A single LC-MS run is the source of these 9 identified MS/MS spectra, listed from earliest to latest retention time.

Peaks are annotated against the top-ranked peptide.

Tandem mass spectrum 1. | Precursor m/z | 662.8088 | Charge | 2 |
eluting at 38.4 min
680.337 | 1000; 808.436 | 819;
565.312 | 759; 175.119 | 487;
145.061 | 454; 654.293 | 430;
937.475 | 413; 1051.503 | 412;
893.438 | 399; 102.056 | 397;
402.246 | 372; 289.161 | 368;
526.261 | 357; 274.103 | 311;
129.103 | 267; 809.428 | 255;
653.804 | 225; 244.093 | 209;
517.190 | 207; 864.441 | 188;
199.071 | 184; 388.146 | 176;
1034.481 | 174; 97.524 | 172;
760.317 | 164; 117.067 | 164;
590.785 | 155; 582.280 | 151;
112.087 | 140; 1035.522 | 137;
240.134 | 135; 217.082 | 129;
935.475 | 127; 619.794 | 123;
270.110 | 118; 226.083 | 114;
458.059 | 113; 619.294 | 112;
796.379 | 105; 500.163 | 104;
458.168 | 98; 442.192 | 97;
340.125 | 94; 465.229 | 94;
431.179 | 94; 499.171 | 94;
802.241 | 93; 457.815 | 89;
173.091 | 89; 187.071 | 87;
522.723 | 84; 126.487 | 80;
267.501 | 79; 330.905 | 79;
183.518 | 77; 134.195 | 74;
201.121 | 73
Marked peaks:
imm. E: 102.056
imm. R-NH3: 112.087
a2: 117.067
b2: 145.061
y1: 175.119
internal GE: 187.071
internal EN-H2O: 226.083
internal EN: 244.093
b3: 274.103
y2: 289.161
b4: 388.146
y3: 402.246
b5-NH3: 500.163
b5: 517.190
y8++: 526.261
y4: 565.312
y9++: 590.785
y10++: 619.294
y10++ isotope: 619.794
precursor-H2O++: 653.804
precursor-NH3++: 654.293
y5: 680.337
b7: 760.317
y6: 808.436
y7: 937.475
y8-NH3: 1034.481
Peptide call: SGENEKDYINR (very high, 99%)
Mass error: -1.9 ppm

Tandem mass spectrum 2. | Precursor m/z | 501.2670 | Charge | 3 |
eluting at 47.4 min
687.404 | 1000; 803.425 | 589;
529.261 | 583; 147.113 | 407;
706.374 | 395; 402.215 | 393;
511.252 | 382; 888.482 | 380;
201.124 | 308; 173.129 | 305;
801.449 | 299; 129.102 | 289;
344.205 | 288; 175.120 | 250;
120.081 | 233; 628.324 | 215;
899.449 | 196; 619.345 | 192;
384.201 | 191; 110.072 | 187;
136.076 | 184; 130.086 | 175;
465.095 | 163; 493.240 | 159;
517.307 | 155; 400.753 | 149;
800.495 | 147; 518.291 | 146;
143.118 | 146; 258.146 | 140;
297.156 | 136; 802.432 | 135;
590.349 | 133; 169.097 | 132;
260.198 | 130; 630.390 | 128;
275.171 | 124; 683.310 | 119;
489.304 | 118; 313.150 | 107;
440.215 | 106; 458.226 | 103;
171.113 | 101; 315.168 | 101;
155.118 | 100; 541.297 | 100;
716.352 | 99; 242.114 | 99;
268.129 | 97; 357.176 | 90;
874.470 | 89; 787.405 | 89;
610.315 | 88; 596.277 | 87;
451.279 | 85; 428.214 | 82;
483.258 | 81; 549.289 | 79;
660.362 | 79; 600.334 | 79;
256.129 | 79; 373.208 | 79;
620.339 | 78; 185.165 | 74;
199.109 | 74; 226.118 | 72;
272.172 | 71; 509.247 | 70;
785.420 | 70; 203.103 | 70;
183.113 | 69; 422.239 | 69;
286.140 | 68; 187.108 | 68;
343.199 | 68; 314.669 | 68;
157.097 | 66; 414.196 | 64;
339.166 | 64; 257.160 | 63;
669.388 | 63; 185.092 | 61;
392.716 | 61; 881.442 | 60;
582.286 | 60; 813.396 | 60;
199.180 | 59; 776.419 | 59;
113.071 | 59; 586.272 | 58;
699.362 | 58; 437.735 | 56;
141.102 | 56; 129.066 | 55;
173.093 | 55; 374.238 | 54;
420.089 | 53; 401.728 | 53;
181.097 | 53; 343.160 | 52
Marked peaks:
y1-H2O: 129.102
y1-NH3: 130.086
y1: 147.113
a2: 171.113
b2-H2O: 181.097
b2: 199.109
internal APS: 256.129
y2-H2O: 257.160
a3: 258.146
b3-H2O: 268.129
y2: 275.171
b3: 286.140
internal SVQ-H2O: 297.156
internal SVQ: 315.168
b4-H2O: 339.166
internal PSTG: 343.160
internal ATAV: 343.199
b4: 357.176
y3: 374.238
y8++: 402.215
y9++: 437.735
b5-H2O: 440.215
b5: 458.226
b6-H2O: 511.252
y5: 518.291
b6: 529.261
a7: 600.334
b7-H2O: 610.315
y6: 619.345
b7: 628.324
b8: 699.362
y7: 706.374
y8-H2O: 785.420
y8: 803.425
y9: 874.470
Peptide call: PTSATAVAPSTGSVQK (very high, 99%)
Mass error: +0.5 ppm; Source protein: Peptide methionine sulfoxide reductase B9 (MSRB9, Q84JT6); Location: 2-17; Protein's organism: Arabidopsis thaliana

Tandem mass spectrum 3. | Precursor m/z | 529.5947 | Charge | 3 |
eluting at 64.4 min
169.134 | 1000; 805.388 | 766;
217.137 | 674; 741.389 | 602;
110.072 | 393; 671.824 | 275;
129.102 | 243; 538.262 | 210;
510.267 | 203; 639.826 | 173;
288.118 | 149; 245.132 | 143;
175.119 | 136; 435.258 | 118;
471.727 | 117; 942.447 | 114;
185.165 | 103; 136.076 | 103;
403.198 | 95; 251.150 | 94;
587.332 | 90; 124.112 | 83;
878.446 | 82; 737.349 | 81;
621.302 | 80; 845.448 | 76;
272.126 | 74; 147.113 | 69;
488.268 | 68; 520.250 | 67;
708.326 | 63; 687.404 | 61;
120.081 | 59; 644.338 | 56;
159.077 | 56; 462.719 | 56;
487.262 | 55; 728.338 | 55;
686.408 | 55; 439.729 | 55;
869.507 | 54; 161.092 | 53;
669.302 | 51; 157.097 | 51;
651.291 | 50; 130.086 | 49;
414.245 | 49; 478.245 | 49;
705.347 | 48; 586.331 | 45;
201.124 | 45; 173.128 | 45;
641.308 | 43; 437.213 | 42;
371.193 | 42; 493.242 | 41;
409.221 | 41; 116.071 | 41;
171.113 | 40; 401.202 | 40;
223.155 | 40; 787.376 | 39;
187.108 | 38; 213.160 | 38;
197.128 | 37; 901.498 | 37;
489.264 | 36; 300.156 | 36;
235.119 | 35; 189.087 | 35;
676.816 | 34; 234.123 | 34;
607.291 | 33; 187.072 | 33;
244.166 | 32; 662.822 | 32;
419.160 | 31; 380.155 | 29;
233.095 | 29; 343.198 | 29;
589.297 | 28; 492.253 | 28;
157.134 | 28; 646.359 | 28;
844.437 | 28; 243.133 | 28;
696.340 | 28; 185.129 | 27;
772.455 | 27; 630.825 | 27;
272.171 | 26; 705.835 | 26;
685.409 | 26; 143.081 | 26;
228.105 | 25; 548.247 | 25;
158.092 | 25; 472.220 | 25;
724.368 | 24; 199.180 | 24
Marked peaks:
imm. H: 110.072
y1-NH3: 158.092
y1: 175.119
a2: 217.137
b2: 245.132
internal TGE: 288.118
internal GEL: 300.156
internal TGEL: 401.202
b4: 403.198
y4-CH4SO: 414.245
internal MTGE: 419.160
internal GELH: 437.213
y8-CH4SO++: 439.729
y8-H2O++: 462.719
y8++: 471.727
y4: 478.245
y5: 607.291
y11++: 621.302
y12-CH4SO++: 639.826
y6-CH4SO: 644.338
y12-H2O++: 662.822
y12++: 671.824
y13-CH4SO++: 705.347
y13-H2O++: 728.338
y13++: 737.349
y7-CH4SO: 741.389
y7-H2O: 787.376
y7: 805.388
y8-CH4SO: 878.446
y8: 942.447
Peptide call: LMTGELHPTEGM(ox)VR (very high, 99%)
Mass error: +1.9 ppm; Source protein: ABC transporter F family member 1 (ABCF1, Q9FJH6); Location: 425-438; Protein's organism: Arabidopsis thaliana

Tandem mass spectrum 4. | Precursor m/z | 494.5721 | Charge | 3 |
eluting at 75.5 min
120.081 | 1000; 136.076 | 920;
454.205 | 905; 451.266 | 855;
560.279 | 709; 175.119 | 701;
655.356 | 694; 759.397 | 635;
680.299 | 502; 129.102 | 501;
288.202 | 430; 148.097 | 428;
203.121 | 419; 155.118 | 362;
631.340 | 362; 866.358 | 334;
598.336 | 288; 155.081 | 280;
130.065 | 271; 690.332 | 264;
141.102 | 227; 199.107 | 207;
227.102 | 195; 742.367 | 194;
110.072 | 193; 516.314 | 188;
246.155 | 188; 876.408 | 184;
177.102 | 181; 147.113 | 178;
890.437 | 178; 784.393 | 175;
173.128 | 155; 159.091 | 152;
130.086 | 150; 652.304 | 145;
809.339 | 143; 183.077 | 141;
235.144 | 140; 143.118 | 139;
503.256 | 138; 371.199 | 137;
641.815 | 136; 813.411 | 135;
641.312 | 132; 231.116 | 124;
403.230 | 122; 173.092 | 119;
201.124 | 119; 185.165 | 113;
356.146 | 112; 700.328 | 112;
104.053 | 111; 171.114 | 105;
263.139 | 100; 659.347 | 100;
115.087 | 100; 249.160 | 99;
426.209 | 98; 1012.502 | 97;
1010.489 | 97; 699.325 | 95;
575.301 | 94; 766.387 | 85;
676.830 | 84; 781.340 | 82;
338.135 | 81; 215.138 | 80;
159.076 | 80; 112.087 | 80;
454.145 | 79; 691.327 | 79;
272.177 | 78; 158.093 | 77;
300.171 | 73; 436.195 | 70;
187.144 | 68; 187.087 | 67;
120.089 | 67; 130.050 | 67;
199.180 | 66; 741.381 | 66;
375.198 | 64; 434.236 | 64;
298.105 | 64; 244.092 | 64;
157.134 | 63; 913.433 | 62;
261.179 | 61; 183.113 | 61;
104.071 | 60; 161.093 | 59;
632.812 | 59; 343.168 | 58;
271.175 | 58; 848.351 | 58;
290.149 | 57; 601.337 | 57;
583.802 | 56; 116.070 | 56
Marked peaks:
imm. R-NH3: 112.087
imm. F: 120.081
imm. Y: 136.076
y1-NH3: 158.093
a2: 173.092
y1: 175.119
b2-H2O: 183.077
internal PE-CO: 199.107
internal PE: 227.102
y2-NH3: 271.175
y2: 288.202
b3-H2O: 298.105
internal PEE-H2O: 338.135
internal PEE: 356.146
y3-NH3: 434.236
y3: 451.266
b4-H2O: 454.205
y9++: 583.802
y4: 598.336
y10++: 641.312
y10++ isotope: 641.815
y5: 655.356
y11++: 676.830
b6-H2O: 680.299
y6-H2O: 766.387
y6: 784.393
b7-H2O: 809.339
b8-H2O: 866.358
y7: 913.433
y8: 1010.489
Peptide call: EADRPEEGFYIR (very high, 99%)
Mass error: -0.1 ppm

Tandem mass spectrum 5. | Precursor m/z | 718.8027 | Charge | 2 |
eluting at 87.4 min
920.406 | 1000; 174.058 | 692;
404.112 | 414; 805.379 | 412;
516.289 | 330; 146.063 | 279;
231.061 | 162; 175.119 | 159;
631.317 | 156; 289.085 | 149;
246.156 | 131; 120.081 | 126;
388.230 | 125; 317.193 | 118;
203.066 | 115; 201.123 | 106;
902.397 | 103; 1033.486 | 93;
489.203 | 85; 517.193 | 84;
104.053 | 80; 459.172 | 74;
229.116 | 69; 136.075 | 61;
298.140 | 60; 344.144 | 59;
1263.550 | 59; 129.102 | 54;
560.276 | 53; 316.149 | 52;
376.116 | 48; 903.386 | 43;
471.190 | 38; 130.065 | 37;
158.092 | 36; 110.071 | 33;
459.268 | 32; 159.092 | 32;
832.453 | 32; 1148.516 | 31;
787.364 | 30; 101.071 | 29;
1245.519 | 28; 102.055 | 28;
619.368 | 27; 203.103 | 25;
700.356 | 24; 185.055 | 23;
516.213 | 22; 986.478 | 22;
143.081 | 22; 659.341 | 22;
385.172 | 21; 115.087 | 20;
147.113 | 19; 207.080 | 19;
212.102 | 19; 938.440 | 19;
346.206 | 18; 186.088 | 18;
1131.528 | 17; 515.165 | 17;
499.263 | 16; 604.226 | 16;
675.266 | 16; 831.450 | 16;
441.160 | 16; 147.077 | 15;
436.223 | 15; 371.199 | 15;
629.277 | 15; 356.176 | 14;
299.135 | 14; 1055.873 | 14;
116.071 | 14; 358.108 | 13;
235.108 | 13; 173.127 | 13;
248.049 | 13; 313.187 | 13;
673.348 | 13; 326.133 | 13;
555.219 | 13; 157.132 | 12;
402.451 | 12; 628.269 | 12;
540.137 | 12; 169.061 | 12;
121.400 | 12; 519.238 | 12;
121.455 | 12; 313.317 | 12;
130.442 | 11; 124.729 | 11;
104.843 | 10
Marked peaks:
imm. M: 104.053
internal AA-CO: 115.087
internal AA: 143.081
a1: 146.063
y1-NH3: 158.092
b1: 174.058
y1: 175.119
internal DS-H2O: 185.055
internal DI-CO: 201.123
internal DS: 203.066
internal DI: 229.116
internal DD: 231.061
y2: 246.156
b2: 289.085
internal IDS-H2O: 298.140
internal IDS: 316.149
y3: 317.193
internal DDI: 344.144
y4-NH3: 371.199
a3: 376.116
y4: 388.230
b3: 404.112
internal DDID: 459.172
y5: 459.268
a4: 489.203
y6-NH3: 499.263
y6: 516.289
b4: 517.193
y7: 631.317
y9-H2O: 787.364
y9: 805.379
y10-H2O: 902.397
y10-NH3: 903.386
y10: 920.406
y11: 1033.486
y12: 1148.516
y13: 1263.550
Peptide call: (ac)-MDDIDSSDGAAAAR (very high, 99%)
Mass error: +1.6 ppm

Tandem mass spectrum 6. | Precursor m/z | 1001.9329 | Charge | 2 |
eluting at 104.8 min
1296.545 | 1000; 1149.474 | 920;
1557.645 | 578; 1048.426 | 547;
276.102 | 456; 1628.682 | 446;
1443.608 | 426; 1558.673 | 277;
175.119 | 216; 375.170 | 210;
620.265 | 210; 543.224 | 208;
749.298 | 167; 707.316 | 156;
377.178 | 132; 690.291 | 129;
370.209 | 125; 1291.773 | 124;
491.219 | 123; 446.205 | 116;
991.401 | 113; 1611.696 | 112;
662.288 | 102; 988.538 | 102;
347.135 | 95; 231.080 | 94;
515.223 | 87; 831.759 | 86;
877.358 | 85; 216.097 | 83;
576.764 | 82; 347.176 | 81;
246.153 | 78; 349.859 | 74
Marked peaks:
y1: 175.119
b3: 276.102
a4: 347.176
b4: 375.170
y3: 377.178
b5: 446.205
y4: 491.219
b6-NH3: 543.224
y5: 620.265
b7-NH3: 690.291
b7: 707.316
y6: 749.298
y7: 877.358
y8: 991.401
y9: 1048.426
y10: 1149.474
y11: 1296.545
y12: 1443.608
y13: 1557.645
y14: 1628.682
Peptide call: SGMVANFFTGNQEENSDR (very high, 99%)
Mass error: +1.3 ppm

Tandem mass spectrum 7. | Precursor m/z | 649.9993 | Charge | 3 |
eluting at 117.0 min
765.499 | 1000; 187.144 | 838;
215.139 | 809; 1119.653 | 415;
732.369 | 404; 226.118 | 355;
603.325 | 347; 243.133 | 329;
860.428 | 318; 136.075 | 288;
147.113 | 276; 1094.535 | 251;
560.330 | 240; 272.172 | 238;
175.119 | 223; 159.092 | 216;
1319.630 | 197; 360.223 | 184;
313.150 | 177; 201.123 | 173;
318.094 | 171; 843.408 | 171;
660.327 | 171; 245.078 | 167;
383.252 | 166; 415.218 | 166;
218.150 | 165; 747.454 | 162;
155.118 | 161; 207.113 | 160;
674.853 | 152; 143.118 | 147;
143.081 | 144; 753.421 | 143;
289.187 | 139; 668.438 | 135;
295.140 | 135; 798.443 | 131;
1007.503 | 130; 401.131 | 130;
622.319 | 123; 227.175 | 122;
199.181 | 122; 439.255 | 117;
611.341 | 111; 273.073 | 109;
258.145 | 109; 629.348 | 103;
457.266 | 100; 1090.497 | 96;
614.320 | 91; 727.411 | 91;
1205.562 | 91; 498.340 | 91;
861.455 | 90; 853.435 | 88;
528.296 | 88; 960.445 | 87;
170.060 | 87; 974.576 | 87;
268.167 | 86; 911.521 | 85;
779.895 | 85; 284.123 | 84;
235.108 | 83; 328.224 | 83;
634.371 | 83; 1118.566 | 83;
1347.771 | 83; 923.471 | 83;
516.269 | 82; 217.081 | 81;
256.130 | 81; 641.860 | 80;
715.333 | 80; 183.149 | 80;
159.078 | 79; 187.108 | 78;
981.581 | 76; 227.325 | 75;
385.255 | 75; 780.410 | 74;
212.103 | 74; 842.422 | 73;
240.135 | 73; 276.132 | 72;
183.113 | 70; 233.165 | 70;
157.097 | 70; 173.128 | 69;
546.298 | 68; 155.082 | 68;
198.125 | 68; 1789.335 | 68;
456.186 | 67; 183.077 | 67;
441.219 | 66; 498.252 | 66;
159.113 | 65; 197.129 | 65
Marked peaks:
y1: 147.113
imm. W: 159.092
a2: 187.144
b2-H2O: 197.129
y2-NH3: 201.123
b2: 215.139
y2: 218.150
y3: 289.187
internal PQS-H2O: 295.140
internal PQS: 313.150
b3: 328.224
y4: 360.223
internal IEAT: 415.218
b4-H2O: 439.255
b4: 457.266
b5: 528.296
y5: 546.298
y6: 603.325
b6-H2O: 611.341
b6: 629.348
y12++: 660.327
y7-NH3: 715.333
y7: 732.369
y8-H2O: 842.422
y8-NH3: 843.408
y8: 860.428
b9-H2O: 923.471
y9: 1007.503
y10: 1094.535
y11-NH3: 1205.562
y12: 1319.630
Peptide call: TLIEATPQSFQEGWAAAK (very high, 99%)
Mass error: +1.2 ppm; Source protein: Root phototropism protein 3 (RPT3, Q9FMF5); Location: 637-654; Protein's organism: Arabidopsis thaliana

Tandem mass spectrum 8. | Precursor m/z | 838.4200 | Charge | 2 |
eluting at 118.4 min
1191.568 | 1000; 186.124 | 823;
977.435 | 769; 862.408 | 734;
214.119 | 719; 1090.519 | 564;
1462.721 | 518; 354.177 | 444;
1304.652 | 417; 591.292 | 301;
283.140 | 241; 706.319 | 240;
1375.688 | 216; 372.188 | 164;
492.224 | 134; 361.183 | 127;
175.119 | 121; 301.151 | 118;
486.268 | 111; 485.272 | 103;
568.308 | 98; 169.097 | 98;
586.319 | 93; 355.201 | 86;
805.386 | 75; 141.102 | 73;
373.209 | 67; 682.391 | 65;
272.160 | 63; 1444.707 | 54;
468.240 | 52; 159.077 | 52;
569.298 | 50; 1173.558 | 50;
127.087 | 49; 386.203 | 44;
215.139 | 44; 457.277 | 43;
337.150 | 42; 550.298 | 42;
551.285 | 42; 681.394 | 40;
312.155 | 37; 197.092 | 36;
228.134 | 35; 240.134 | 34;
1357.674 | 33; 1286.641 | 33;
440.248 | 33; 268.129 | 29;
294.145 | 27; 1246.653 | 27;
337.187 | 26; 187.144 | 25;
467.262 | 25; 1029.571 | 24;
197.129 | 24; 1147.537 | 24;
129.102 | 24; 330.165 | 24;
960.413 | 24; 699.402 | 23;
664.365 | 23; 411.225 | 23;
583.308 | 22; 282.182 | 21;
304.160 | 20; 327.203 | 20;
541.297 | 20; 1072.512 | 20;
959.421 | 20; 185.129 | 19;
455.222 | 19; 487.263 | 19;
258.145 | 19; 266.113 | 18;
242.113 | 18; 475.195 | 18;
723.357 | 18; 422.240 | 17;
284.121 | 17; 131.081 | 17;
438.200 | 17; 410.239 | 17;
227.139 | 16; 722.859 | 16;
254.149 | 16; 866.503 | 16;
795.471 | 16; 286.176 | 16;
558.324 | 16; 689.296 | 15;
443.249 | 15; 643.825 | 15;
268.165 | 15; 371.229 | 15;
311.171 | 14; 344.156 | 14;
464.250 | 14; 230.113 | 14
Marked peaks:
internal SA-CO: 131.081
internal SA: 159.077
y1: 175.119
internal AL: 185.129
a2: 186.124
internal LT-CO: 187.144
b2-NH3: 197.092
internal LT-H2O: 197.129
b2: 214.119
internal LT: 215.139
internal VSA-H2O: 240.134
internal SAL-H2O: 254.149
internal VSA: 258.145
internal ALT-H2O: 268.165
internal SAL: 272.160
b3-H2O: 283.140
b3-NH3: 284.121
internal ALT: 286.176
b3: 301.151
y2: 304.160
internal TLD-H2O: 312.155
internal TLD: 330.165
y3-NH3: 344.156
b4-H2O: 354.177
y3: 361.183
internal VSAL: 371.229
b4: 372.188
internal SALT: 373.209
internal LTLD: 443.249
a5: 457.277
b5-H2O: 467.262
y4-NH3: 475.195
b5: 485.272
y4: 492.224
a6: 558.324
b6-H2O: 568.308
b6-NH3: 569.298
b6: 586.319
y5: 591.292
y12-H2O++: 643.825
b7-H2O: 681.394
y6-NH3: 689.296
b7: 699.402
y6: 706.319
y14-H2O++: 722.859
y14-NH3++: 723.357
y7: 805.386
y8: 862.408
y9-H2O: 959.421
y9-NH3: 960.413
y9: 977.435
y10-H2O: 1072.512
y10: 1090.519
y11-H2O: 1173.558
y11: 1191.568
y12-H2O: 1286.641
y12: 1304.652
y13-H2O: 1357.674
y13: 1375.688
y14-H2O: 1444.707
y14: 1462.721
Peptide call: NVSALTLDGVDVMGER (very high, 99%)
Mass error: +0.5 ppm

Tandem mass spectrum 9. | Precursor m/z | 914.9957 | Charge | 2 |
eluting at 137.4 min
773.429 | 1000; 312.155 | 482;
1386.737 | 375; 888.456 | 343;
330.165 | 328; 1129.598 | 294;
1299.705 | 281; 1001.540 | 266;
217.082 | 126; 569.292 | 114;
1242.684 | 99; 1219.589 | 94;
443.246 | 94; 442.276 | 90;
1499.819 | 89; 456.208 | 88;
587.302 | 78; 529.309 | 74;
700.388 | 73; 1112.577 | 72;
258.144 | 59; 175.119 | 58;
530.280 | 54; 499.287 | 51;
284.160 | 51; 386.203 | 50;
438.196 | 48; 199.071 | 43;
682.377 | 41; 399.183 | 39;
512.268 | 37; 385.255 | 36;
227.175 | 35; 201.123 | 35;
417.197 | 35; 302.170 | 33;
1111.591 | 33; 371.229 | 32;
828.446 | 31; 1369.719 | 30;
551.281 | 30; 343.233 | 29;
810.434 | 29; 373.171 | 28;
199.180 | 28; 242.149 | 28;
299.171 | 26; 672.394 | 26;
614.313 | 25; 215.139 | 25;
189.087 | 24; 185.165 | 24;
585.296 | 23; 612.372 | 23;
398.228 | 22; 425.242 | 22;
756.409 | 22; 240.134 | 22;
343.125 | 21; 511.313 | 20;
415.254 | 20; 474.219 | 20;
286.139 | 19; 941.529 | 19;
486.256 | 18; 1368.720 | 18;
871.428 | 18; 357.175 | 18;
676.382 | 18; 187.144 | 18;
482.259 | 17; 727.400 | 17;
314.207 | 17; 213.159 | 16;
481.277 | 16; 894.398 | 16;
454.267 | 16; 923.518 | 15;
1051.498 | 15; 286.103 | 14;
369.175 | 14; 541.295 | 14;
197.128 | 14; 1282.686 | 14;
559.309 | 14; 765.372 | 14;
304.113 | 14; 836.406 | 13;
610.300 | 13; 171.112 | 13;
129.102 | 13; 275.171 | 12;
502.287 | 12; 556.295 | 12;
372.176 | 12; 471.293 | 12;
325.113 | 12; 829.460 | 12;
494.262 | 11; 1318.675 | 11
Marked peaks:
internal GL: 171.112
y1: 175.119
internal TI-CO: 187.144
a2: 189.087
internal TI-H2O: 197.128
b2-H2O: 199.071
internal IL-CO: 199.180
internal LS: 201.123
internal TI: 215.139
b2: 217.082
internal IL: 227.175
internal LSG-H2O: 240.134
internal LQ: 242.149
internal LSG: 258.144
internal GLQ: 299.171
a3: 302.170
b3-H2O: 312.155
internal ILS: 314.207
b3: 330.165
internal QID: 357.175
internal ILSG: 371.229
y3: 385.255
internal SGLQ: 386.203
a4: 415.254
b4-H2O: 425.242
y4: 442.276
b4: 443.246
a5: 502.287
b5-H2O: 512.268
y5: 529.309
b5: 530.280
y10-H2O++: 556.295
a6: 559.309
b6-H2O: 569.292
b6: 587.302
a7: 672.394
y6: 676.382
b7-H2O: 682.377
b7: 700.388
y7-NH3: 756.409
y7: 773.429
b8-H2O: 810.434
b8: 828.446
y8-NH3: 871.428
y8: 888.456
b9-H2O: 923.518
b9: 941.529
y9: 1001.540
y10-H2O: 1111.591
y10-NH3: 1112.577
y10: 1129.598
y11: 1242.684
y12: 1299.705
y13-H2O: 1368.720
y13-H2O isotope: 1369.719
y13: 1386.737
y14: 1499.819
Peptide call: DTILSGLQIDPFSGPLR (very high, 99%)
Mass error: +2.1 ppm

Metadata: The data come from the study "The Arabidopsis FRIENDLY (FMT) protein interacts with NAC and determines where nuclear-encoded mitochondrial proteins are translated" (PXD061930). Sample from Arabidopsis thaliana. The study asks which proteins are near the Arabidopsis FRIENDLY (FMT) protein during translation, using TurboID proximity labelling. Seedlings expressing Turbo-FMT or the Turbo-YFP control were labelled with biotin, with or without prior cycloheximide to block translation. Biotinylated proteins were purified and identified by LC-MS/MS. Protease: trypsin. Mass spectrometer: Q Exactive Plus.